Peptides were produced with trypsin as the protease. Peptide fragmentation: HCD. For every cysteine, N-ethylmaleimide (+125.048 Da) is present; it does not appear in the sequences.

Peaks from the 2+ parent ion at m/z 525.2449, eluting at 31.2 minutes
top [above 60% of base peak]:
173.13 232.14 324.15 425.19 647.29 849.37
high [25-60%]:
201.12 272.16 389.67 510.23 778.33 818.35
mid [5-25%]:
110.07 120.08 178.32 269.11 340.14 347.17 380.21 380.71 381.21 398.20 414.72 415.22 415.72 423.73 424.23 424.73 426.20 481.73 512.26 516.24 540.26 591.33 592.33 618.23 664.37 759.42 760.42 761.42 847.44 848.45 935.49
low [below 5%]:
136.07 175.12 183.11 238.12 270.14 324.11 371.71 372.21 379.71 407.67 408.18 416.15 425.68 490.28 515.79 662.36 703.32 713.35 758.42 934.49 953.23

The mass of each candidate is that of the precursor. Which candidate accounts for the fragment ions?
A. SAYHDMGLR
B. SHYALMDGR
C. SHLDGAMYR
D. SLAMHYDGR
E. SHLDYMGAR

D, sequence SLAMHYDGR. Compare the matched b and y ions: 2 for A, 6 for B, 4 for C, 16 for D and 2 for E.

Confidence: very strong
Fragment matches: 175.12 [y1]; 232.14 [y2]; 347.17 [y3]; 510.23 [y4]; 647.29 [y5]; 324.15 [y5 2+]; 778.33 [y6]; 389.67 [y6 2+]; 849.37 [y7]; 425.19 [y7 2+]; 481.73 [y8 2+]; 201.12 [b2]; 272.16 [b3]; 540.26 [b5]; 703.32 [b6]; 818.35 [b7]; 183.11 [b2-H2O]; 173.13 [a2]; 512.26 [a5]; 516.24 [p-H2O 2+]; 269.11 [int. MH]; 340.14 [int. AMH]; 416.15 [int. HYD]; 110.07 [imm(H)]; 136.07 [imm(Y)]